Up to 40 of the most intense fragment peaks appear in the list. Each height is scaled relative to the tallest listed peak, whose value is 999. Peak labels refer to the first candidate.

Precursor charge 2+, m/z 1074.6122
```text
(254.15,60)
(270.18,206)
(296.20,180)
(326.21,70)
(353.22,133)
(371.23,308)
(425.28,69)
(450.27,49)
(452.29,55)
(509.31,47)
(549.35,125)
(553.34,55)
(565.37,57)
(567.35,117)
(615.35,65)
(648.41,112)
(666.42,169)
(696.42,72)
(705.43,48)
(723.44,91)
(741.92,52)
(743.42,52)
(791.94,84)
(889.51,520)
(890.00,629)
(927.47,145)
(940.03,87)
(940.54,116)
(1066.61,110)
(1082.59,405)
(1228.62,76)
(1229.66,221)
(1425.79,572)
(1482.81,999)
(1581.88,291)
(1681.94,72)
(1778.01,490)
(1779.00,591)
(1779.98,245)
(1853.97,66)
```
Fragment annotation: 743.42 [y7], 1082.59 [y10 +PLE], 1229.66 [y11 +F], 1425.79 [y13 +PV], 1482.81 [y14 +G], 741.92 [y14^2], 1581.88 [y15 +V], 1778.01 [y17 +PV], 889.51 [y17^2], 940.03 [y18^2 +T], 270.18 [b3 +GVL], 371.23 [b4 +T], 567.35 [b6 +PV], 666.42 [b7 +V], 723.44 [b8 +G], 353.22 [b4-H2O], 450.27 [b5-H2O], 549.35 [b6-H2O], 648.41 [b7-H2O], 705.43 [b8-H2O], 254.15 [int. VGP], 296.20 [int. PVV], 890.00 [y17^2 iso1], 940.54 [y18^2 iso1], 1779.00 [y17 iso1]
What it could be:
* GVLTPVVGPVFPLEQGAQALR	0.90
PTMs: none | Chemical formula: C99H162N26O27 | Monoisotopic mass: 2147.2103 Da | Precursor mass error: -0.2 ppm | Intensity explained: 84% | Cleavages seen: 8 of 20 | Protein match: Oxidoreductase, zinc-binding dehydrogenase family (MXAN_6107, Q1CZD1) | Residues: 287-307 | Measured neutral mass: 2147.210 Da

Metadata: Sample: Myxococcus xanthus DK 1622. Recorded for this sample: strain: DK1622 background; material: cells. The proteins were cleaved with trypsin. Instrument and fragmentation method: Orbitrap Exploris 480, HCD.